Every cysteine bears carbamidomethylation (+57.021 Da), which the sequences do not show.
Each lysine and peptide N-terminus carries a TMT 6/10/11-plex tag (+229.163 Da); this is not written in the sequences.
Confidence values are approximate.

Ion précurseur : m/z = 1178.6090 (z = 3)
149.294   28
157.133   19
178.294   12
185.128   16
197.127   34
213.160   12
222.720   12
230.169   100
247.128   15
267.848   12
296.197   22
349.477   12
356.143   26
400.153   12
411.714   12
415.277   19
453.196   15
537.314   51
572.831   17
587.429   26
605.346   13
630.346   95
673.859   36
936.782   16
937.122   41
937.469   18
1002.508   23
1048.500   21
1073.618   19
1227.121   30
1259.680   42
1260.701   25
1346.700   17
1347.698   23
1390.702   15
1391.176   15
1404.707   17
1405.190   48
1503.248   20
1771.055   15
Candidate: KLEEDADSPSCFEEKPEEPVVLALD (confidence 0.90)
Matched intensity: 67%; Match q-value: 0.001; Source protein: Activity-dependent neuroprotector homeobox protein (Adnp, Q9Z103); Position in protein: 730-754; Species: Mus musculus; Specificity: one end was not made by the enzyme
Ions assigned: 230.169 = intact tag, 630.346 = b(7)^2, 537.314 = b(5)^2, 1259.680 = b(7), 673.859 = b(8)^2, 197.127 = internal-PV, 1227.121 = b(15)^2, 356.143 = internal-PEE, 587.429 = b(1), 1347.698 = b(8) isotope, 1002.508 = y(15)^2, 296.197 = internal-PVV, 1048.500 = b(14)^2, 1073.618 = b(5), 157.133 = internal-LA-CO, 415.277 = b(3)^2, 572.831 = b(6)^2, 1346.700 = b(8), 185.128 = internal-LA, 247.128 = y(2), 453.196 = internal-PEEP, 213.160 = internal-VL

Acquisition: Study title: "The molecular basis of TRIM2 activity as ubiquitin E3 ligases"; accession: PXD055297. Species listed for the study: Homo sapiens and Mus musculus. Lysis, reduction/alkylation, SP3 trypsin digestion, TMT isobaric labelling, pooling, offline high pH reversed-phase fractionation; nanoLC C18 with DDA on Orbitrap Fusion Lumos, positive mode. Experimental condition: method: TMT isobaric labelling, high pH reversed-phase fractionation, nanoLC-MS/MS DDA; fraction: fraction 11. Enzyme: trypsin. The peptide ions were fragmented by HCD.